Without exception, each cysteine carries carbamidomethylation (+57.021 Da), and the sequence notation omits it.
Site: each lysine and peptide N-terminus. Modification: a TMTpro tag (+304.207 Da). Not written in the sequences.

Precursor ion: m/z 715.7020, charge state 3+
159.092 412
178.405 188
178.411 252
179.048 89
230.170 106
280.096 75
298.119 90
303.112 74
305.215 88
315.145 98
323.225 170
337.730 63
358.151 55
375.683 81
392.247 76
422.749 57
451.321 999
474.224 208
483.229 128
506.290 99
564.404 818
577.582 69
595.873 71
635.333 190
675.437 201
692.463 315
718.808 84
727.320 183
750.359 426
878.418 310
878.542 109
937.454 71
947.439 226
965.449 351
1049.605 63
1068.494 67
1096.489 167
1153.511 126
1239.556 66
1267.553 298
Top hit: SNEDQSMGNWQIK
Estimated probability: 99%
PTMs: only the fixed ones
Molecular formula: C79[13C]14H147N21[15N]4O30S
Theoretical neutral mass: 2144.0817 Da
Bonds covered: 12 of 12
Protein: Prelamin-A/C (LMNA, P02545)
Stretches of unproven order: none
Explained peaks:
ion	m/z
imm W	159.092
internal MGN	303.112
tag ion	305.215
internal WQ	315.145
internal GNW	358.151
b1	392.247
y1	451.321
b2	506.290
y2	564.404
b3	635.333
y3-NH3	675.437
y3	692.463
b4	750.359
b5	878.418
y4	878.542
a6	937.454
b6-H2O	947.439
b6	965.449
y6	1049.605
a7	1068.494
b7	1096.489
b8	1153.511
a9	1239.556
b9	1267.553

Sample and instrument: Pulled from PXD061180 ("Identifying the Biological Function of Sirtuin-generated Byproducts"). The origin of the sample is Homo sapiens. Conditions of this sample: strain: HCT116; material: cell lysate; extract: soluble fraction after 48-58 °C heat gradient; multiplexed treatments: water control, O-acetyl-ADP-ribose, ADP-ribose, nicotinamide, NAD, AMP (1 mM each). Proteolysis was carried out with trypsin. Recorded with HCD fragmentation (instrument: Orbitrap Fusion Lumos).